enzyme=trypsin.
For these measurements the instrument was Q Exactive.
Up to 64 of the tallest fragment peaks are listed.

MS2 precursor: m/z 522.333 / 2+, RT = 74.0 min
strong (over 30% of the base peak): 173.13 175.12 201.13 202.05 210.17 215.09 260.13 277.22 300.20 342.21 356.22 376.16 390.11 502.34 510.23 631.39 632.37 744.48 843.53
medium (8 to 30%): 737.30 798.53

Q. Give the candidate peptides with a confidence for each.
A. TVVIEIITR - 0.99

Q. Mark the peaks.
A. 173.13 -> a2; 175.12 -> y1; 201.13 -> b2; 300.20 -> b3; 342.21 -> int. VIE; 356.22 -> int. IEI; 502.34 -> y4; 631.39 -> y5; 744.48 -> y6; 843.53 -> y7